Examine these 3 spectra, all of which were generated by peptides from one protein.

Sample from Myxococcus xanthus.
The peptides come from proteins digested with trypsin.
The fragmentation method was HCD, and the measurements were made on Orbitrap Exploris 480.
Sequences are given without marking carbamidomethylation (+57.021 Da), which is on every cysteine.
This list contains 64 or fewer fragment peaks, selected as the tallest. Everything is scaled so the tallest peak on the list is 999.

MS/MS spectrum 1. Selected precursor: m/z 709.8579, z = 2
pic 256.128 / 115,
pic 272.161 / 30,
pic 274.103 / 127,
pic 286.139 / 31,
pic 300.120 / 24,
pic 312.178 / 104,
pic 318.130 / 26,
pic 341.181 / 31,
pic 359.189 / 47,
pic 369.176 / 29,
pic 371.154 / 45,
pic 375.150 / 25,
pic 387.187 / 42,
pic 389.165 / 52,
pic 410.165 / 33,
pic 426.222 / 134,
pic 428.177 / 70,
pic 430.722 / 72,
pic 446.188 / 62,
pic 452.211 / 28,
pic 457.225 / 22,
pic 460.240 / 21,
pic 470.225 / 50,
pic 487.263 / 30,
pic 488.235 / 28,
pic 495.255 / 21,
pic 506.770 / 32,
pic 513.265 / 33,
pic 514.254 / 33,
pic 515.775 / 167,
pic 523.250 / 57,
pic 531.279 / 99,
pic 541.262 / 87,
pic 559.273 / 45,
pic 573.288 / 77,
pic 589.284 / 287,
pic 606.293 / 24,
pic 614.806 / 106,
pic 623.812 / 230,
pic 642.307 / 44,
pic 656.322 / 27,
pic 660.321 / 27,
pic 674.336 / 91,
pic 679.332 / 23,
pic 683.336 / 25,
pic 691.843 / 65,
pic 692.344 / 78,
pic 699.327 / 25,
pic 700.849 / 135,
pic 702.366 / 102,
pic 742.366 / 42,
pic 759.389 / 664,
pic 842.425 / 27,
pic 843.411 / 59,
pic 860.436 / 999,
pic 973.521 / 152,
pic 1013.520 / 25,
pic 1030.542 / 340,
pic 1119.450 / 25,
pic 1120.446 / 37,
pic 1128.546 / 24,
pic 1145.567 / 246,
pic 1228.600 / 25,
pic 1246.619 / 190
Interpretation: ATTDGLTGLYNHR
Assignment confidence: very strong
Fragment annotation: y2 312.18 | y3 426.22 | y4 589.28 | y5 702.37 | y6 759.39 | y7 860.44 | y7^2 430.72 | y8 973.52 | y8^2 487.26 | y9 1030.54 | y9^2 515.78 | y10 1145.57 | y10^2 573.29 | y11 1246.62 | y11^2 623.81 | y12^2 674.34 | b4 389.17 | b5 446.19 | b6 559.27 | b7 660.32 | y6-17 742.37 | y7-18 842.43 | y7-17 843.41 | y9-17 1013.52 | y9-18^2 506.77 | y10-17 1128.55 | y11-18 1228.60 | y11-18^2 614.81 | b3-18 256.13 | b4-18 371.15 | b5-18 428.18 | b6-18 541.26 | b7-18 642.31 | b8-18 699.33 | a6 531.28 | precursor-18^2 700.85 | int. GLT 272.16 | int. TDG 274.10 | int. DGL 286.14 | int. TTD-18 300.12 | int. TTD 318.13 | int. TTDG 375.15 | int. TDGL 387.19

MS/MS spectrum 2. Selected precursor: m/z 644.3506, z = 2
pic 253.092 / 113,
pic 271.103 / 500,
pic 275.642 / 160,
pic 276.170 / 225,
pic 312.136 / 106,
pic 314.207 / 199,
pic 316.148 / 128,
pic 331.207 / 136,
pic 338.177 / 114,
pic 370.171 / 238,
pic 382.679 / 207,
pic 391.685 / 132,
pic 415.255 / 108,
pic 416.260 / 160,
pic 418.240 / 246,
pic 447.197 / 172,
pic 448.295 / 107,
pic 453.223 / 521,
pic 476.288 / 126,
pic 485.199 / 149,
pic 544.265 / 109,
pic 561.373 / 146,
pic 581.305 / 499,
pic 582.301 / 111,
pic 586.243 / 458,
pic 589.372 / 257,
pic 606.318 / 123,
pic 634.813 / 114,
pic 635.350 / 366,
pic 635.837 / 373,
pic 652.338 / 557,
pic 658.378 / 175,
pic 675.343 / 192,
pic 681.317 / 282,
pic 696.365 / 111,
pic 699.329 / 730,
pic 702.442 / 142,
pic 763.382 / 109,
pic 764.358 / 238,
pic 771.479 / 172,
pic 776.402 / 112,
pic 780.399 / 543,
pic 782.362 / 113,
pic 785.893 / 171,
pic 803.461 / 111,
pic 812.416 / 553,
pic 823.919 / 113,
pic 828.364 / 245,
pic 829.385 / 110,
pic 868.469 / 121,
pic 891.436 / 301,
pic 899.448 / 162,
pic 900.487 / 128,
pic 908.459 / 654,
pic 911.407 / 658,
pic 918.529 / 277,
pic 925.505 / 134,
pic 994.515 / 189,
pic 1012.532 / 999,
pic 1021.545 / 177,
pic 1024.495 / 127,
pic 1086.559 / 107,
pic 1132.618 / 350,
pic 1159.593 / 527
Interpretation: KFSLILTDVDH
Assignment confidence: very strong
Fragment annotation: y2 271.10 | y3 370.17 | y4 485.20 | y5 586.24 | y6 699.33 | y7 812.42 | y8 925.51 | y9 1012.53 | y10 1159.59 | b2 276.17 | b4 476.29 | b5 589.37 | b6 702.44 | b8 918.53 | b10 1132.62 | y2-18 253.09 | y6-18 681.32 | y9-18 994.52 | a5 561.37 | precursor-18^2 635.35 | precursor-17^2 635.84 | int. SLI 314.21 | int. TDV 316.15

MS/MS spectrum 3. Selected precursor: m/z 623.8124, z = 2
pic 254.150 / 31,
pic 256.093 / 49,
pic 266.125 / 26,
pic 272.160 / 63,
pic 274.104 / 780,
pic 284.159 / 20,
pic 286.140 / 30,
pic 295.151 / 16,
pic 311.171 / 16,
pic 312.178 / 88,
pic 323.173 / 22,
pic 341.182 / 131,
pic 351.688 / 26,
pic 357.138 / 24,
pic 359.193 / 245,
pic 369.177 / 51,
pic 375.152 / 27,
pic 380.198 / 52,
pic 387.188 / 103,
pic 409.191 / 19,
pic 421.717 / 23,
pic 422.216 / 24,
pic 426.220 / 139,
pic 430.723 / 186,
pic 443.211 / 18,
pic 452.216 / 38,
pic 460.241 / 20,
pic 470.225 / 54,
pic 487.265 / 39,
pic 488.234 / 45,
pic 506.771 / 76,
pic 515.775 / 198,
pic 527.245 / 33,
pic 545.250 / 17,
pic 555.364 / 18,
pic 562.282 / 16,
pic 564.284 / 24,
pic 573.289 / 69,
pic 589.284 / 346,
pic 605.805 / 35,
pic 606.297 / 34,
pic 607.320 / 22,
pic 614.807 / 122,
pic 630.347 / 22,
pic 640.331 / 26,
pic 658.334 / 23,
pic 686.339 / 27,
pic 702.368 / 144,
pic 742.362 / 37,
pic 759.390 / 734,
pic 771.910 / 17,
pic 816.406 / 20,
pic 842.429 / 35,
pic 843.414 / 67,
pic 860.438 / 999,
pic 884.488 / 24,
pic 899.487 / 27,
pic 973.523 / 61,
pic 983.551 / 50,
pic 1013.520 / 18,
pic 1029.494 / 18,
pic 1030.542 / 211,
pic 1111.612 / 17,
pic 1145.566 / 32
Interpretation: TDGLTGLYNHR
Assignment confidence: very strong
Fragment annotation: y2 312.18 | y3 426.22 | y4 589.28 | y5 702.37 | y5^2 351.69 | y6 759.39 | y6^2 380.20 | y7 860.44 | y7^2 430.72 | y8 973.52 | y8^2 487.27 | y9 1030.54 | y9^2 515.78 | y10 1145.57 | y10^2 573.29 | b3 274.10 | b4 387.19 | b5 488.23 | b7 658.33 | y2-17 295.15 | y3-17 409.19 | y6-17 742.36 | y7-18 842.43 | y7-17 843.41 | y7-18^2 421.72 | y9-17 1013.52 | y9-18^2 506.77 | y10-18^2 564.28 | b3-18 256.09 | b4-18 369.18 | b5-18 470.23 | b6-18 527.25 | b7-18 640.33 | a4 359.19 | a5 460.24 | a7 630.35 | precursor-18^2 614.81 | int. GLT-18 254.15 | int. GLT 272.16 | int. DGL 286.14 | y7-18^2 M+1 422.22

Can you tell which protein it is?
diguanylate cyclase (HNV28_36875, A0A7Y4IR32).

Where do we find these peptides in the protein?
ATTDGLTGLYNHR (545-557), TDGLTGLYNHR (547-557), KFSLILTDVDH (576-586).

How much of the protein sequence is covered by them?
They cover 3% of the protein, 24 of its 722 residues.